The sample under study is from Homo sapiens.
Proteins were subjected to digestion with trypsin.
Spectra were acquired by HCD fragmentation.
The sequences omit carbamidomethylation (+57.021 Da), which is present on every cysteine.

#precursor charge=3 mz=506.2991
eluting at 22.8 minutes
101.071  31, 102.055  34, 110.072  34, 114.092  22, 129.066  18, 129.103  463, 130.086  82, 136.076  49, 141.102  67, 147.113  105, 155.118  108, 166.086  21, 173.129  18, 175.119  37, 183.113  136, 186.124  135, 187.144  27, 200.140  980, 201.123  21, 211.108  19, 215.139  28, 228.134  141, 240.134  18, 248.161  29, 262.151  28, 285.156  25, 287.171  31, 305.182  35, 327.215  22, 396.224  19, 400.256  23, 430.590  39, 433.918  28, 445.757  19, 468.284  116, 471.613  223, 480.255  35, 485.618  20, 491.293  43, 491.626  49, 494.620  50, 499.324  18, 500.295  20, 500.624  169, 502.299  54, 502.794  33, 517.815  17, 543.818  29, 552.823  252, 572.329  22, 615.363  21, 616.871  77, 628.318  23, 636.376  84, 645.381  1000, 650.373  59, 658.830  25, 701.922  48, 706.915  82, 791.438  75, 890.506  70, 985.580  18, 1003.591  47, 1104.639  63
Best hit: NIGKTLVTRTQGTK (0.99)
Mods: none | Chemical formula: C64H117N21O21 | Matched intensity: 79% | Bond coverage: 10 of 13 | Order taken from the database: T8-Q11
Marked peaks: 101.071 -> imm Q; 129.103 -> y_1-H2O; 130.086 -> y_1-NH3; 147.113 -> y_1; 173.129 -> internal VT-CO; 183.113 -> internal VT-H2O; 186.124 -> internal GK; 187.144 -> internal TL-CO; 200.140 -> a_2; 201.123 -> internal VT; 211.108 -> b_2-NH3; 215.139 -> internal TL; 228.134 -> b_2; 248.161 -> y_2; 285.156 -> b_3; 287.171 -> y_3-H2O; 305.182 -> y_3; 396.224 -> y_7 2+; 400.256 -> internal IGKT; 430.590 -> y_12 3+; 445.757 -> y_8 2+; 468.284 -> y_13 3+; 500.295 -> prec-H2O 3+; 500.624 -> prec-NH3 3+; 502.299 -> y_9 2+; 543.818 -> y_10-H2O 2+; 552.823 -> y_10 2+; 616.871 -> y_11 2+; 636.376 -> y_12-H2O 2+; 645.381 -> y_12 2+; 701.922 -> y_13 2+; 791.438 -> y_7; 890.506 -> y_8; 985.580 -> y_9-H2O; 1003.591 -> y_9; 1104.639 -> y_10